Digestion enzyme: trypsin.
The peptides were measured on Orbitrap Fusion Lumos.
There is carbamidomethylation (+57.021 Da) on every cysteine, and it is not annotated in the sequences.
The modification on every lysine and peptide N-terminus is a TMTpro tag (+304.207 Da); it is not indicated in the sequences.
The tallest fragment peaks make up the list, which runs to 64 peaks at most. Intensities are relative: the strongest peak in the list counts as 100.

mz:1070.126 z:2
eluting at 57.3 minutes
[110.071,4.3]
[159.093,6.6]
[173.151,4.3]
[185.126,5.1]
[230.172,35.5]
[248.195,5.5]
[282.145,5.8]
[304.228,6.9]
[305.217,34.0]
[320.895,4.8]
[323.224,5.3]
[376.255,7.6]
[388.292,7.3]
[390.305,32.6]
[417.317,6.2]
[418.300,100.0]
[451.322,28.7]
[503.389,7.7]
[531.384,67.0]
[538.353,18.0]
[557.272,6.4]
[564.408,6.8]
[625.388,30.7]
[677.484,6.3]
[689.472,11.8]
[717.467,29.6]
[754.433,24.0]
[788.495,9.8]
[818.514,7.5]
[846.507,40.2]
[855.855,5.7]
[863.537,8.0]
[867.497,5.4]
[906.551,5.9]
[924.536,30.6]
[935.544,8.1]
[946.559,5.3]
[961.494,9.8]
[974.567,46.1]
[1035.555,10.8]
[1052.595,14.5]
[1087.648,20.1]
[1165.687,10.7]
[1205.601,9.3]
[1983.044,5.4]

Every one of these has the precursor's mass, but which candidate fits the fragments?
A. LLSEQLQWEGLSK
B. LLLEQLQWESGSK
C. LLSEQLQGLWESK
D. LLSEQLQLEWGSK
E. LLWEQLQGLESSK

It's E: LLWEQLQGLESSK.

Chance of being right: 99%
Assigned peaks: 451.322 y1 +K | 538.353 y2 +S | 625.388 y3 +S | 754.433 y4 +E | 924.536 y6 +GL | 1052.595 y7 +Q | 1165.687 y8 +L | 418.300 b1 +L | 531.384 b2 +L | 717.467 b3 +W | 846.507 b4 +E | 974.567 b5 +Q | 1087.648 b6 +L | 390.305 a1 | 503.389 a2 | 689.472 a3 | 818.514 a4 | 557.272 int(LWEQ) | 159.093 imm. W | 305.217 tag ion